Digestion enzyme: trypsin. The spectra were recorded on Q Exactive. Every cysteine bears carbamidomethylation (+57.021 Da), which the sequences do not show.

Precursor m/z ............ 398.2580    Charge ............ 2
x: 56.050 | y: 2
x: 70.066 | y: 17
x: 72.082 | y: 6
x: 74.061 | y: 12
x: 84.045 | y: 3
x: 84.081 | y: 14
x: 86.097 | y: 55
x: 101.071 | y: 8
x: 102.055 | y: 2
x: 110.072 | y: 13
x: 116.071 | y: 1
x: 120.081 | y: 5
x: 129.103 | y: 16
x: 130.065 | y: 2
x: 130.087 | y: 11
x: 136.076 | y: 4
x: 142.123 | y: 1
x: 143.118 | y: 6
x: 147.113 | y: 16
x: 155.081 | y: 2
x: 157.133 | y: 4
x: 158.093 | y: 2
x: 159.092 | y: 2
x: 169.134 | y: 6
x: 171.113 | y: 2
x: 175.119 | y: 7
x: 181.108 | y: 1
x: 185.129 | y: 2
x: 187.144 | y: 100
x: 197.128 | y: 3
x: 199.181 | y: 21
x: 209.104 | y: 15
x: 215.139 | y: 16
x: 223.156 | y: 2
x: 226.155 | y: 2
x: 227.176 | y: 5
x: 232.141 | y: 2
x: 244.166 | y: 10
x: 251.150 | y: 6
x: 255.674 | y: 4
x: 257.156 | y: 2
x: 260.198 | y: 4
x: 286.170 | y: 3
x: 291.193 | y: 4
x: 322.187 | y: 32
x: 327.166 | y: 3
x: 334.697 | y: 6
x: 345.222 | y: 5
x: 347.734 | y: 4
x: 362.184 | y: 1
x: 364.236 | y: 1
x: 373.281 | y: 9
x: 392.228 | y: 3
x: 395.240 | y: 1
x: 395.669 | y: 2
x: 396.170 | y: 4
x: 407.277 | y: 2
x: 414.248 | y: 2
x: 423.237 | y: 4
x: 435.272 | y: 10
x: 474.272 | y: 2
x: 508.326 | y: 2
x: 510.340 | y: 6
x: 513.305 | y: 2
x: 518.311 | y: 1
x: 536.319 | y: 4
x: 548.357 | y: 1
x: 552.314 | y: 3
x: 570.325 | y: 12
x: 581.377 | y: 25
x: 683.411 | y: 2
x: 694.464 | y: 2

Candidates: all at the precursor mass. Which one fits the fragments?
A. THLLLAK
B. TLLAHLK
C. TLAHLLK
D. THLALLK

Candidate C.

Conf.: very high
Fragment ions:
ion	m/z
y1	147.113
y2	260.198
y3	373.281
y4	510.340
y4(2+)	255.674
y5	581.377
y5(2+)	291.193
y6	694.464
y6(2+)	347.734
b2	215.139
b4	423.237
b5	536.319
y1-H2O	129.103
y1-NH3	130.087
b2-H2O	197.128
b5-H2O	518.311
a1	74.061
a2	187.144
a4	395.240
a5	508.326
int LA-CO	157.133
int AH-CO	181.108
int LA	185.129
int LL-CO	199.181
int AH	209.104
int HL-CO	223.156
int LL	227.176
int HL	251.150
int LAH	322.187
int HLL	364.236
int LAHL	435.272
imm(K-NH3)	84.081
imm(L/I)	86.097
imm(H)	110.072